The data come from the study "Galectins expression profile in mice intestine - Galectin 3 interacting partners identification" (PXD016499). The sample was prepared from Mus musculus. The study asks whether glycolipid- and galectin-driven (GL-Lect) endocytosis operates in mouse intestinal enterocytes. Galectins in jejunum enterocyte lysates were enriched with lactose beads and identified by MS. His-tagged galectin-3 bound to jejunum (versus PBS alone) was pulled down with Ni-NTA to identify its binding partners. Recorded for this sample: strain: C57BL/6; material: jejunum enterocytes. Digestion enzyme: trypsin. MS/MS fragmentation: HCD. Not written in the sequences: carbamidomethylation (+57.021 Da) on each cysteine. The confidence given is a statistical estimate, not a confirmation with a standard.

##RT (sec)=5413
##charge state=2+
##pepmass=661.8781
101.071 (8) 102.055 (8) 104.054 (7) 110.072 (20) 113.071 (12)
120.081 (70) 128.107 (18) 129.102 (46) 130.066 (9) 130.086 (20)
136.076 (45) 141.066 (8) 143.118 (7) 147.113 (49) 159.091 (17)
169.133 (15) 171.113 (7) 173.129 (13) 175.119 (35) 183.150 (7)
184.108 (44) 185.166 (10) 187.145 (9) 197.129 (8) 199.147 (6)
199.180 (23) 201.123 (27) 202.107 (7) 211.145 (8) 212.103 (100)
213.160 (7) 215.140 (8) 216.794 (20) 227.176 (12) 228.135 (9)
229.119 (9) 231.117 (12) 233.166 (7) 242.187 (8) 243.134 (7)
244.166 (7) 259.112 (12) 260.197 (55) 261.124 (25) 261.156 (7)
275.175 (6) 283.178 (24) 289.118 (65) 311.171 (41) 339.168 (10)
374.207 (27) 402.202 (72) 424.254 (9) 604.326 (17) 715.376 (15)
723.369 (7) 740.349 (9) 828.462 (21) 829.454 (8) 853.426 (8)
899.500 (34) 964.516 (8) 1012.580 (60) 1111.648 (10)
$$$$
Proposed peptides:
#1 [Delta:H(2)C(2)]-NAVLAIYTIYR 85%
Calculated monoisotopic mass: 1321.7394 Da
Share of listed intensity explained: 35%
Protein match: Coatomer subunit beta (Copb1, Q9JIF7)
Protein positions: 154-164
Organism: Mus musculus
Measured neutral mass: 1321.742 Da
Stretches of unproven order: Y7-Y10
Annotated peaks:
113.07 → a1+
136.08 → imm Y
141.07 → b1+
175.12 → y1+
184.11 → a2+
212.10 → b2+
283.18 → a3+
311.17 → b3+
424.25 → b4+
715.38 → y5+
828.46 → y6+
899.50 → y7+
1012.58 → y8+
1111.65 → y9+